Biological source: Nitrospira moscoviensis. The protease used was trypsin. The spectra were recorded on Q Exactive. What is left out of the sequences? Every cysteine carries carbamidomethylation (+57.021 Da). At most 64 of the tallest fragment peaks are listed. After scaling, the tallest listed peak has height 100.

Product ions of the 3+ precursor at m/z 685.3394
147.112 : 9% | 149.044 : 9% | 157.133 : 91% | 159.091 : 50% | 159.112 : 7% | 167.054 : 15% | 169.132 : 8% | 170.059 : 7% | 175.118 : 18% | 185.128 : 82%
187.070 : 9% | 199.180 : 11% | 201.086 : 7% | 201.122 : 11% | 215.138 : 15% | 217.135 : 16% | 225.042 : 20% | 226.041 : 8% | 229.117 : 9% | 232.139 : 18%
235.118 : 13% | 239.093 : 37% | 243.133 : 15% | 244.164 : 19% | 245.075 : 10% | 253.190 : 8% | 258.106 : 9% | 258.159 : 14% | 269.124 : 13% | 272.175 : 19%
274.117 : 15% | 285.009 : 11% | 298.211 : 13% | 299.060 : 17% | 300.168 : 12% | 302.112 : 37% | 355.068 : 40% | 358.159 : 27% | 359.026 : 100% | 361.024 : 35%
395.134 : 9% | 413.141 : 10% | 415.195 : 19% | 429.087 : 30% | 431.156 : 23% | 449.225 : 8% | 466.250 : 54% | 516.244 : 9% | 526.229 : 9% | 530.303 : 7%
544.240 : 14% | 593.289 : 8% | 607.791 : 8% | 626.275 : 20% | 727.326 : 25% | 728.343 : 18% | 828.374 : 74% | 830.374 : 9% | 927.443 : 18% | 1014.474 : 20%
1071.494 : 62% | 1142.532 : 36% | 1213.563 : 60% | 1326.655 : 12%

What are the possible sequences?
ALIEDWIAAGSVTTCPHGR
Match confidence: 99%

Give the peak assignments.
157.133	a2
159.091	immonium W
175.118	y1
185.128	b2
201.122	internal-VT
215.138	internal-IE-CO
232.139	y2
235.118	internal-PH
243.133	internal-IE
245.075	internal-ED
272.175	internal-WI-CO
274.117	internal-DW-CO
298.211	b3
300.168	internal-WI
302.112	internal-DW
358.159	internal-IED
413.141	internal-EDW-H2O
415.195	internal-DWI
431.156	internal-EDW
449.225	y4-NH3
466.250	y4
544.240	internal-IEDW
626.275	y5
727.326	y6
828.374	y7
927.443	y8
1014.474	y9
1071.494	y10
1142.532	y11
1213.563	y12
1326.655	y13